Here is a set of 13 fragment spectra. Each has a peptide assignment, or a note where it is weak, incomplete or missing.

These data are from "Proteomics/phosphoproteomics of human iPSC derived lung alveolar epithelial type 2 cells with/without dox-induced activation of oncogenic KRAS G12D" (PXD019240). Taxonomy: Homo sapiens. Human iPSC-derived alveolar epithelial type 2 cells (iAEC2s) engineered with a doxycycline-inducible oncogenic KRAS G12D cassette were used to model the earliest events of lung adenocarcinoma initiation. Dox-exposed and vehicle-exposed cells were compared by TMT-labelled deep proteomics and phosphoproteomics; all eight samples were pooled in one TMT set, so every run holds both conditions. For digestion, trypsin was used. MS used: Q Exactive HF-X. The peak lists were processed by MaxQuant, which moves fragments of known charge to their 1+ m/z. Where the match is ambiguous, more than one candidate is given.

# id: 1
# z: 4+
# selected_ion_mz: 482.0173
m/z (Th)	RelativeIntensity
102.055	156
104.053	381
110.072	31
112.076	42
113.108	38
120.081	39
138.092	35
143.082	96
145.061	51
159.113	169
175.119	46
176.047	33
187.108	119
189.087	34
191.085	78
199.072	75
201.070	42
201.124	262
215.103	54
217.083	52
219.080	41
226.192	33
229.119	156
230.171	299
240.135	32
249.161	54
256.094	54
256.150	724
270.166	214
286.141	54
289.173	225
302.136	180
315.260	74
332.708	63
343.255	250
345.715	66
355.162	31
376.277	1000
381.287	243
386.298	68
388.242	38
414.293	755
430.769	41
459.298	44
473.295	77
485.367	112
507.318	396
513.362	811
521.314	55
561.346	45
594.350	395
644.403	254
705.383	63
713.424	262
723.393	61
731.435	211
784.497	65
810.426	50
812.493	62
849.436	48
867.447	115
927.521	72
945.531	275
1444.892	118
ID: [TMT6plex]-LAVMSVDLGSESMK[TMT6plex] - 99%
Precursor mass error: -0.7 ppm
Intensity explained: 74%
Bond coverage: 12 of 13
Explained peaks: 376.28 y1, 507.32 y2, 594.35 y3, 723.39 y4, 810.43 y5, 867.45 y6, 343.26 b1, 414.29 b2, 513.36 b3, 644.40 b4, 731.44 b5, 945.53 b7, 705.38 y4-H2O, 849.44 y6-H2O, 713.42 b5-H2O, 812.49 b6-H2O, 927.52 b7-H2O, 315.26 a1, 386.30 a2, 485.37 a3, 145.06 int GS, 159.11 int SV-CO, 187.11 int SV, 189.09 int SE-CO, 191.09 int MS-CO, 199.07 int SE-H2O, 201.07 int MS-H2O, 201.12 int DL-CO, 215.10 int VD, 217.08 int SE, 219.08 int MS, 229.12 int DL, 286.14 int DLG, 302.14 int SVD, 102.06 imm(E), 104.05 imm(M), 230.17 whole tag

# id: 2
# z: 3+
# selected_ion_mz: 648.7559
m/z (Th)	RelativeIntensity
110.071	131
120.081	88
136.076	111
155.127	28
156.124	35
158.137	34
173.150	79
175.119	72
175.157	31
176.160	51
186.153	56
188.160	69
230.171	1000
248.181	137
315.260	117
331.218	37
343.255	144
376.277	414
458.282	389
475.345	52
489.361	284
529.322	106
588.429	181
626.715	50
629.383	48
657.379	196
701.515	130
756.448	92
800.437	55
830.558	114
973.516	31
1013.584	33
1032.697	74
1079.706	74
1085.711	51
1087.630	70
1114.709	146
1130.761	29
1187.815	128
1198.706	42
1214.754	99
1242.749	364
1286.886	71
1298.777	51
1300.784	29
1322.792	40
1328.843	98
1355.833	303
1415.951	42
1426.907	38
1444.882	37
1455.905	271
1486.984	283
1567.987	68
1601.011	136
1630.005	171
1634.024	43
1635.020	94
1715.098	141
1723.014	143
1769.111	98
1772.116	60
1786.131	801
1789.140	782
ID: [TMT6plex]-LDAQVK[TMT6plex]ELVLK[TMT6plex] picked at isotope +1 - 99%
Intensity explained: 47%
Bond coverage: 10 of 10
Explained peaks: 376.28 y1, 489.36 y2, 588.43 y3, 701.52 y4, 830.56 y5, 1187.82 y6, 1286.89 y7, 1601.01 y10, 343.26 b1, 458.28 b2, 529.32 b3, 657.38 b4, 756.45 b5, 1242.75 b7, 1355.83 b8, 1567.99 b10, 315.26 a1, 629.38 a4, 1214.75 a7, 230.17 whole tag

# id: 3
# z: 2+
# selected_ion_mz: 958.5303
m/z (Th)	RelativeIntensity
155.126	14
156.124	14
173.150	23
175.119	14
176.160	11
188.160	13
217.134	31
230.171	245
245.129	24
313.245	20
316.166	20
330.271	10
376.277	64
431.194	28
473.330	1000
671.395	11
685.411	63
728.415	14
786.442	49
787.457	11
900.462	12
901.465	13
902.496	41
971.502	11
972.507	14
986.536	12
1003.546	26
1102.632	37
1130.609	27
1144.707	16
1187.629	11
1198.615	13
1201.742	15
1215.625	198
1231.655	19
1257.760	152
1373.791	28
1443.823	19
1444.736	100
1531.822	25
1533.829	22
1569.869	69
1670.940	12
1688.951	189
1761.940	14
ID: LDPFADGGK[TMT6plex]TPDPK[TMT6plex] - 85%
Precursor mass error: +0.2 ppm
Intensity explained: 61%
Bond coverage: 6 of 13
Explained peaks: 376.28 y1, 473.33 y2, 685.41 y4, 1257.76 y8, 1443.82 y10, 1130.61 b9, 1231.66 b10, 217.13 int PF-CO, 245.13 int PF, 316.17 int PFA, 431.19 int DPFA, 671.40 int K[TMT6plex]TPD, 230.17 whole tag

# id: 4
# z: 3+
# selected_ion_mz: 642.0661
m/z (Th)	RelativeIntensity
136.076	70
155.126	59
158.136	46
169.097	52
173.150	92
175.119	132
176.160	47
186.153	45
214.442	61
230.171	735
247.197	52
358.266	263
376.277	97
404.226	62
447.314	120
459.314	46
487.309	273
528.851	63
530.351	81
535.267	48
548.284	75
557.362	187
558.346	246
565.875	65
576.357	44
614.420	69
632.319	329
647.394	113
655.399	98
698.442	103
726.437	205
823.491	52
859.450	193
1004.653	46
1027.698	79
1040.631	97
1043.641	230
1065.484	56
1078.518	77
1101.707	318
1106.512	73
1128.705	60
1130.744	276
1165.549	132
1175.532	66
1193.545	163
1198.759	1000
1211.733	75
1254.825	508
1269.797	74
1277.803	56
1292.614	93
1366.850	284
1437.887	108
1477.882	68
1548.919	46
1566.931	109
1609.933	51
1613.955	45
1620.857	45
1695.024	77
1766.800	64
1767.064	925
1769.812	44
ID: [TMT6plex]-KEAPAPPK[TMT6plex]AEAK[TMT6plex] - 90%; else K[TMT6plex]EAPAPPK[TMT6plex]AEAK[TMT6plex] - 5%
Positional isomers that this scan does not fully resolve.
Precursor mass error: +0.1 ppm
Intensity explained: 48%
Bond coverage: 11 of 11
Explained peaks (best match): 376.28 y1, 447.31 y2, 576.36 y3, 647.39 y4, 1004.65 y5, 1101.71 y6, 1198.76 y7, 1269.80 y8, 1366.85 y9, 1437.89 y10, 1566.93 y11, 358.27 b1, 487.31 b2, 558.35 b3, 655.40 b4, 726.44 b5, 823.49 b6, 1277.80 b8, 1477.88 b10, 1548.92 b11, 459.31 a2, 530.35 a3, 698.44 a5, 230.17 whole tag

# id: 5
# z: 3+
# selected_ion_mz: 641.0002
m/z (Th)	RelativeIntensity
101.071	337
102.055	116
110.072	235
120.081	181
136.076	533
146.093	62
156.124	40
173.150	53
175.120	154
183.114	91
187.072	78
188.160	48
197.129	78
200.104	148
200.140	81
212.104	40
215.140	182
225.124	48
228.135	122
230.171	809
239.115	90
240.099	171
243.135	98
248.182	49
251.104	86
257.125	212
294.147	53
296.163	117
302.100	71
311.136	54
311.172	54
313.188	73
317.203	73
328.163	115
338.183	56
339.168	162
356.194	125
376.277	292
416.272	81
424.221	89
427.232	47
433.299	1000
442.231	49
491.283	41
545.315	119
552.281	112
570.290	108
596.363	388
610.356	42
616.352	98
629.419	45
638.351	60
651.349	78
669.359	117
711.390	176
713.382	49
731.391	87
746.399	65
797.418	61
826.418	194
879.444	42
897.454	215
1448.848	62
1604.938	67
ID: ELAQQVQQVADDYGK[TMT6plex] - 99%
Precursor mass error: -0.2 ppm
Intensity explained: 71%
Bond coverage: 11 of 14
Explained peaks: 376.28 y1, 433.30 y2, 596.36 y3, 711.39 y4, 826.42 y5, 897.45 y6, 243.14 b2, 442.23 b4, 570.29 b5, 669.36 b6, 797.42 b7, 416.27 y2-NH3, 879.44 y6-H2O, 225.12 b2-H2O, 296.16 b3-H2O, 424.22 b4-H2O, 552.28 b5-H2O, 651.35 b6-H2O, 102.06 a1, 215.14 a2, 187.07 int AD, 200.10 int AQ, 200.14 int QV-CO, 228.14 int QV, 257.13 int QQ, 302.10 int ADD, 313.19 int LAQ, 328.16 int AQQ, 356.19 int QQV, 427.23 int AQQV, 101.07 imm(Q), 136.08 imm(Y), 230.17 whole tag

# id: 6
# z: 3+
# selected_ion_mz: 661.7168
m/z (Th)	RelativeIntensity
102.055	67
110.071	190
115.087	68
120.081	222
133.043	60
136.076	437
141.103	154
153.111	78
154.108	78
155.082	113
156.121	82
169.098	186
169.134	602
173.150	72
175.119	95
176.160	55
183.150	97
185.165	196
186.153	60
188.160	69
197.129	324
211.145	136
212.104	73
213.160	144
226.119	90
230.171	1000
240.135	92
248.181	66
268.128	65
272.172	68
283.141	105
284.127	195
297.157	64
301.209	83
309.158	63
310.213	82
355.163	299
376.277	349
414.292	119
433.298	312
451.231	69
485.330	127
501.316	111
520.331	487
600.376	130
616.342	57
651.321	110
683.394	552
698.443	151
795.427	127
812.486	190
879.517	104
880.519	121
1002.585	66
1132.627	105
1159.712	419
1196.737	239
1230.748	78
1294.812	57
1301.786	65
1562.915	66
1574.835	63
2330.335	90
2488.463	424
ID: LVLDPGEAPLVPVYSGK[TMT6plex] - 90%
Precursor mass error: -0.3 ppm
Intensity explained: 41%
Bond coverage: 7 of 16
Explained peaks: 376.28 y1, 433.30 y2, 520.33 y3, 683.39 y4, 879.52 y6, 213.16 b2, 795.43 b8, 185.17 a2, 284.13 int PGE, 310.21 int PLV, 355.16 int PGEA, 102.06 imm(E), 136.08 imm(Y), 230.17 whole tag

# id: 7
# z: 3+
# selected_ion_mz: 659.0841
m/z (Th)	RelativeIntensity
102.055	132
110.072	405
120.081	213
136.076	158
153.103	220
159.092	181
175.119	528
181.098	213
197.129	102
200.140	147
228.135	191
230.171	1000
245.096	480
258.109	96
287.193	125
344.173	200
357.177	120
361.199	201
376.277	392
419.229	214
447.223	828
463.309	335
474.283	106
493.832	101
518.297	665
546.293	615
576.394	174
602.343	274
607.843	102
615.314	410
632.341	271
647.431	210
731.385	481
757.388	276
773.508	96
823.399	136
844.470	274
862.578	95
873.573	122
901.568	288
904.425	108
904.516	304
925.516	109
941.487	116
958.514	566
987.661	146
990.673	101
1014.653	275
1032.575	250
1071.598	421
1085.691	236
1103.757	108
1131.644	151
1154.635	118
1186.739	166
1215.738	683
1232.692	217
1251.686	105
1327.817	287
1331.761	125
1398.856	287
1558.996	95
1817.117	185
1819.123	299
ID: [TMT6plex]-WK[TMT6plex]QLAELAISK[TMT6plex] picked at isotope +1 - 99%
Intensity explained: 25%
Bond coverage: 9 of 10
Explained peaks: 376.28 y1, 463.31 y2, 576.39 y3, 647.43 y4, 1559.00 y10, 773.51 b2, 901.57 b3, 1014.65 b4, 1085.69 b5, 1327.82 b7, 1398.86 b8, 873.57 a3, 102.06 imm(E), 159.09 imm(W), 230.17 whole tag

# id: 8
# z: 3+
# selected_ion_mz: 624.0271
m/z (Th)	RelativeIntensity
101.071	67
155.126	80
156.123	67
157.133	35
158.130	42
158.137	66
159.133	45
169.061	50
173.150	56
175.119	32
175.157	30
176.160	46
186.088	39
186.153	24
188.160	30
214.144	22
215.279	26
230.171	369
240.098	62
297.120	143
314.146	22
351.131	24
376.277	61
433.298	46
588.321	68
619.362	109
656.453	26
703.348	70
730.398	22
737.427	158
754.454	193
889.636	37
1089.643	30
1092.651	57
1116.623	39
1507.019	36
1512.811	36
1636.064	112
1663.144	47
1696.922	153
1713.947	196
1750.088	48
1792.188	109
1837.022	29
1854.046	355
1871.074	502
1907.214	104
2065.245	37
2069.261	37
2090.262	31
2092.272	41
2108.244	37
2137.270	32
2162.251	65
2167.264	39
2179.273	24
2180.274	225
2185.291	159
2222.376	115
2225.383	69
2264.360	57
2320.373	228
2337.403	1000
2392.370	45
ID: [TMT6plex]-RRPDQQLQGEGK[TMT6plex] - 70%
Explained peaks: 376.28 y1, 433.30 y2, 619.36 y4, 1116.62 y8, 754.45 b4, 730.40 y5-NH3, 737.43 b4-NH3, 101.07 imm(Q), 230.17 whole tag

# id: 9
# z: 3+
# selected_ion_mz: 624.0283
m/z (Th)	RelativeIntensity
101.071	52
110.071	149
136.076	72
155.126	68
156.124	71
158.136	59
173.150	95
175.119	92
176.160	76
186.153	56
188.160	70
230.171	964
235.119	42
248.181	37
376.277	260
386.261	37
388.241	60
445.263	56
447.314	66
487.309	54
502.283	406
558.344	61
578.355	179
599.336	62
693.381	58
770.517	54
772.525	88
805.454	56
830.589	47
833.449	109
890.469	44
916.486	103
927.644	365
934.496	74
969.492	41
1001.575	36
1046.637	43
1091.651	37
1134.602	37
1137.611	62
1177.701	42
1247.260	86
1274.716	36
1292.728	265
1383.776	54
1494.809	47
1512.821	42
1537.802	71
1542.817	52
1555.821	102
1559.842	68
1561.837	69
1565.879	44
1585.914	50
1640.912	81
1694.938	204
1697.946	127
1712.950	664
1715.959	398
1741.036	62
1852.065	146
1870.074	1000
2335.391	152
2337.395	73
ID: EK[TMT6plex]GK[TMT6plex]FEDMAK[TMT6plex] - 90%
Precursor mass error: -0.4 ppm
Intensity explained: 38%
Bond coverage: 7 of 9
Explained peaks: 376.28 y1, 447.31 y2, 578.36 y3, 693.38 y4, 969.49 y6, 1383.78 y8, 1741.04 y9, 487.31 b2, 1177.70 b6, 1292.73 b7, 1494.81 b9, 1274.72 b7-H2O, 1870.07 p, 230.17 whole tag

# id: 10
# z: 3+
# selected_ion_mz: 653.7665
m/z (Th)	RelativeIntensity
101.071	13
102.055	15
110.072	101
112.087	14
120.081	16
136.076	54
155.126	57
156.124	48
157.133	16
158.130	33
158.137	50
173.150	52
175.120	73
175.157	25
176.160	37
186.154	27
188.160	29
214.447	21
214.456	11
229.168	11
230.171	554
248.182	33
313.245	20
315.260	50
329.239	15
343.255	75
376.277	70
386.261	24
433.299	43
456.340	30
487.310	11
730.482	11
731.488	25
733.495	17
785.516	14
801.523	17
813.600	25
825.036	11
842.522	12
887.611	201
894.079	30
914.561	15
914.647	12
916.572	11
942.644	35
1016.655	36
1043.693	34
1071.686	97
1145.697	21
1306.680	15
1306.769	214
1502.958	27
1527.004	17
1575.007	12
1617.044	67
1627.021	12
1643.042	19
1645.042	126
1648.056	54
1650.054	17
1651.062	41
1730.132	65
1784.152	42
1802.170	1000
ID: [TMT6plex]-ILK[TMT6plex]EEPK[TMT6plex]GK[TMT6plex] picked at isotope +1 - 99%
Intensity explained: 33%
Bond coverage: 7 of 8
Explained peaks: 376.28 y1, 433.30 y2, 887.61 y4, 1016.66 y5, 1145.70 y6, 1502.96 y7, 343.26 b1, 456.34 b2, 813.60 b3, 942.64 b4, 1071.69 b5, 315.26 a1, 914.65 a4, 1043.69 a5, 102.06 imm(E), 230.17 whole tag

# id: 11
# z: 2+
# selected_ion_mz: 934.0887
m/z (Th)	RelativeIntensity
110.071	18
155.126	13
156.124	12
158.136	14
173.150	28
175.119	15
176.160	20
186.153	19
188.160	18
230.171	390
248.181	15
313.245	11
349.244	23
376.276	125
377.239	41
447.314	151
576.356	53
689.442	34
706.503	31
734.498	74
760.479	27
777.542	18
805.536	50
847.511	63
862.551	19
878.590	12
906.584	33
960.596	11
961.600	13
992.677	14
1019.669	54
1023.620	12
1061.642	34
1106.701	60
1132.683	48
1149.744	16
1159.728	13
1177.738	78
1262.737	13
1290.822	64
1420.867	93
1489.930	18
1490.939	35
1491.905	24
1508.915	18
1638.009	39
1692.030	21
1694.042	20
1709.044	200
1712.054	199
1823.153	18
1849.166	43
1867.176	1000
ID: [TMT6plex]-FK[TMT6plex]ATISALEAK[TMT6plex] picked at isotope +1 - 99%
Intensity explained: 45%
Bond coverage: 10 of 10
Explained peaks: 376.28 y1, 447.31 y2, 576.36 y3, 689.44 y4, 760.48 y5, 847.51 y6, 960.60 y7, 1061.64 y8, 1132.68 y9, 1489.93 y10, 377.24 b1, 734.50 b2, 805.54 b3, 906.58 b4, 1019.67 b5, 1106.70 b6, 1177.74 b7, 1290.82 b8, 1159.73 b7-H2O, 349.24 a1, 706.50 a2, 777.54 a3, 878.59 a4, 1149.74 a7, 230.17 whole tag, 961.60 y7 M+1, 1490.94 y10 M+1

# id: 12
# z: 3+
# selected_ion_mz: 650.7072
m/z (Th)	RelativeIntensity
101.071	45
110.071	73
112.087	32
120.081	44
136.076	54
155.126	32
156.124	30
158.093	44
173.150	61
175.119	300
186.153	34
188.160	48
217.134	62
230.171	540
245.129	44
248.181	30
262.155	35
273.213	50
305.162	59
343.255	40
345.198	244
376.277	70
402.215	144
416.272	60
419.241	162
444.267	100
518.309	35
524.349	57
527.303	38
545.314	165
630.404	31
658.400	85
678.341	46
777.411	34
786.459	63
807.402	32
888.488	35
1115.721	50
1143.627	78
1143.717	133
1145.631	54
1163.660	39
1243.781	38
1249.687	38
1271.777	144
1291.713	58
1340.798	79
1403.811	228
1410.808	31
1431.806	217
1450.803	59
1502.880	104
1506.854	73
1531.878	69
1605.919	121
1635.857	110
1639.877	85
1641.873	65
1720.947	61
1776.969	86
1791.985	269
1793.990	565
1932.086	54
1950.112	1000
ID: [TMT6plex]-DVTLQK[TMT6plex]QC[Carbamidomethyl]VPFR picked at isotope +1 - 99%
Intensity explained: 45%
Bond coverage: 10 of 11
Explained peaks: 175.12 y1, 419.24 y3, 518.31 y4, 678.34 y5, 1163.66 y7, 1291.71 y8, 345.20 b1, 444.27 b2, 545.31 b3, 658.40 b4, 786.46 b5, 1143.72 b6, 1271.78 b7, 1431.81 b8, 158.09 y1-NH3, 305.16 y2-NH3, 402.22 y3-NH3, 527.30 b3-H2O, 416.27 a2, 630.40 a4, 1115.72 a6, 1243.78 a7, 1403.81 a8, 101.07 imm(Q), 112.09 imm(R-NH3), 120.08 imm(F), 230.17 whole tag

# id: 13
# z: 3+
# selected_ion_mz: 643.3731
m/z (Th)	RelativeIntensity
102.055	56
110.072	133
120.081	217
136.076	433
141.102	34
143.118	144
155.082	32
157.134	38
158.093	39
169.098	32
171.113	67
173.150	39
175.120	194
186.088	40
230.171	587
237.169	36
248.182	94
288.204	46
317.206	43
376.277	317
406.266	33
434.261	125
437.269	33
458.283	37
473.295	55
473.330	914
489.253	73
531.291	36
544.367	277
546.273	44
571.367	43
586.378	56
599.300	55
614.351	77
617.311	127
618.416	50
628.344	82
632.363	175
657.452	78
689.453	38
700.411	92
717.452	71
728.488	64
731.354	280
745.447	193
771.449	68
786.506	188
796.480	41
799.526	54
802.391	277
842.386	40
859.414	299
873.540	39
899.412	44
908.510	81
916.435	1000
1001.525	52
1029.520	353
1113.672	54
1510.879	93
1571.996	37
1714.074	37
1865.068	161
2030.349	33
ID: [TMT6plex]-SGDGANAGGLVAAIAPK[TMT6plex] picked at isotope +1 - 99%
Intensity explained: 62%
Bond coverage: 15 of 16
Explained peaks: 376.28 y1, 473.33 y2, 237.17 y2^2+, 544.37 y3, 657.45 y4, 728.49 y5, 799.53 y6, 317.21 b1, 489.25 b3, 546.27 b4, 617.31 b5, 731.35 b6, 802.39 b7, 859.41 b8, 916.44 b9, 1029.52 b10, 599.30 b5-H2O, 842.39 b8-NH3, 899.41 b9-NH3, 1001.53 a10, 141.10 int AP-CO, 143.12 int GL-CO, 158.09 int AN-CO, 169.10 int AP, 171.11 int GL, 186.09 int AN, 230.17 whole tag